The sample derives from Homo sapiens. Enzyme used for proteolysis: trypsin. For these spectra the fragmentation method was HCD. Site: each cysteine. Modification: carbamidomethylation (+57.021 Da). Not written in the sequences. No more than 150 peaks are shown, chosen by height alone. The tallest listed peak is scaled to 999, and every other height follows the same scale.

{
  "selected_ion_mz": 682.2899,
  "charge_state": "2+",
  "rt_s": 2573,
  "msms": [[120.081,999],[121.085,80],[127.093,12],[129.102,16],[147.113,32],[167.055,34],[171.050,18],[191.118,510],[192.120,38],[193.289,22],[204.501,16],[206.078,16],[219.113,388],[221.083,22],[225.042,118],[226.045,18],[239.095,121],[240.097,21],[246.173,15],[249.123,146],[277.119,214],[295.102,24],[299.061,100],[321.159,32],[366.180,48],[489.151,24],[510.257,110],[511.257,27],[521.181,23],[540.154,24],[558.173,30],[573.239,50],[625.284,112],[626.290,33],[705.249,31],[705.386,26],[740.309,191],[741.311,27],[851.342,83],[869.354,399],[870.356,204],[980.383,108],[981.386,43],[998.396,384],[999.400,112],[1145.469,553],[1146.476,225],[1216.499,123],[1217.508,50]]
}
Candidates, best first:
* FAFQ[+0.9840]EDDSFEK (confidence 0.99)
Modified residues: deamidation on Q4 | Error: +2.7 ppm | Backbone bonds with an ion: 8 of 10 | Source protein: Mitochondrial fission regulator 2 (MTFR2, Q6P444) | Residues: 321-331
Annotated peaks: 120.081 (Imm-F), 1145.469 (y9+), 191.118 (a2+), 869.354 (y7+), 219.113 (b2+), 998.396 (y8+), 1146.476 (y9+ 13C), 277.119 (internal-FQ[+0.9840]), 870.356 (y7+ 13C), 740.309 (y6+), 249.123 (internal-FQ[+0.9840]-CO), 1216.499 (y10+), 625.284 (y5+), 999.400 (y8+ 13C), 510.257 (y4+), 980.383 (y8-H2O+), 851.342 (y7-H2O+), 121.085 (Imm-F 13C), 573.239 (y9++), 1217.508 (y10+ 13C), 366.180 (b3+), 981.386 (y8-H2O+ 13C), 192.120 (a2+ 13C), 626.290 (y5+ 13C), 147.113 (y1+), 741.311 (y6+ 13C), 511.257 (y4+ 13C), 129.102 (y1-H2O+)